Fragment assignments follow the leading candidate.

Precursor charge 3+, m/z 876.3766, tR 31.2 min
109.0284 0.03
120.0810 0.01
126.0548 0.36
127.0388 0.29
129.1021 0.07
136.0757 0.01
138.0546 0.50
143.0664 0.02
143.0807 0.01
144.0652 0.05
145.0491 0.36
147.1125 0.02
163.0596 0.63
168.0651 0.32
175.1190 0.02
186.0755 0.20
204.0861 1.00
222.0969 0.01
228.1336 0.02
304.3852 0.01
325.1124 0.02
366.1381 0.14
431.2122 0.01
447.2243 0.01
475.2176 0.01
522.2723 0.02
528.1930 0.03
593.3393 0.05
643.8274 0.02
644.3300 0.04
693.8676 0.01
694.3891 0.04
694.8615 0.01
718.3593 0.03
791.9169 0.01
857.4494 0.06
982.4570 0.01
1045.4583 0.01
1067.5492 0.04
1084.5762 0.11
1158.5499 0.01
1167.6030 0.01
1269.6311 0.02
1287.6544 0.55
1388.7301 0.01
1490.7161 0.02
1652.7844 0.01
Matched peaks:
* 120.0810 = imm(F)
* 136.0757 = imm(Y)
* 138.0546 = HexNAc fragment oxonium
* 144.0652 = HexNAc fragment oxonium
* 168.0651 = HexNAc-2H2O oxonium
* 175.1190 = y1
* 186.0755 = HexNAc-H2O oxonium
* 204.0861 = HexNAc oxonium
* 228.1336 = b2
* 366.1381 = HexHexNAc oxonium
* 475.2176 = b4-NH3
* 528.1930 = Hex2HexNAc oxonium
* 593.3393 = y5
* 644.3300 = Y1++
* 694.3891 = y6
* 857.4494 = y7
* 1084.5762 = Y0
* 1287.6544 = Y1
* 1652.7844 = Y3
What it could be:
- LN[+1540.5285]YTGTFIR at M+2, probability 90%
PTMs: an N-glycan of composition HexNAc2Hex7 on N2; Theoretical neutral mass: 2624.0998 Da; Bonds covered: 4 of 8; Precursor neutral mass: 2626.108 Da (M+2 peak)

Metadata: Taxon: Prorocentrum donghaiense. Recorded for this sample: material: cells (field phytoplankton); setting: coastal sea, dinoflagellate bloom area; extract: tryptic peptides, high-pH reversed-phase fraction. Cleaved with trypsin. Instrument = Q Exactive HF; fragmentation = HCD.